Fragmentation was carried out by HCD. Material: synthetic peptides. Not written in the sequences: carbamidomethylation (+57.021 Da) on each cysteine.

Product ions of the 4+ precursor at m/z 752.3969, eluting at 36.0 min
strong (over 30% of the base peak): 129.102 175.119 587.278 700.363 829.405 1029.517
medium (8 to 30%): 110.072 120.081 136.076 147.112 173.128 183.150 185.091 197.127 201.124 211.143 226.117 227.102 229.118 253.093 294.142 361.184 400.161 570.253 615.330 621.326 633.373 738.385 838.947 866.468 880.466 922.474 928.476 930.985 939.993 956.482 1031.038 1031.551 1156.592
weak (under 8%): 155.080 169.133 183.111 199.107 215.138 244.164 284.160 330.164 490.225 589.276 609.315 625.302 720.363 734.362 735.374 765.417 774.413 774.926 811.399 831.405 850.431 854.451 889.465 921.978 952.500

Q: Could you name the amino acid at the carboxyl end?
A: That is arginine (R).

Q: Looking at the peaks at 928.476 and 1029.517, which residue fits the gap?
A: Gap of 101.041 observed, consistent with residue mass 101.048 for threonine (T).

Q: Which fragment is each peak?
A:
110.072: immonium H
173.128: int(LS-CO)
175.119: y1
183.111: int(LS-H2O)
183.150: int(PL-CO)
185.091: int(SP)
199.107: int(PE-CO)
201.124: int(LS)
211.143: int(PL)
227.102: int(PE)
229.118: int(VE)
294.142: y5++
330.164: int(TVE)
361.184: y3
490.225: y4
570.253: y5-NH3
587.278: y5
615.330: y11++
625.302: b5
700.363: y6
720.363: b6-H2O
738.385: b6
765.417: b14-H2O++
774.413: b14++
811.399: y7-H2O
829.405: y7
838.947: b15++
866.468: b7
880.466: y24+++
889.465: b16++
928.476: y8
930.985: b17-H2O++
939.993: b17++
1029.517: y9
1031.038: b19-H2O++
1031.551: b19-NH3++

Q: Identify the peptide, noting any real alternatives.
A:
1) ETHKELKPLLSPSSETTVTVELPEADR - 99%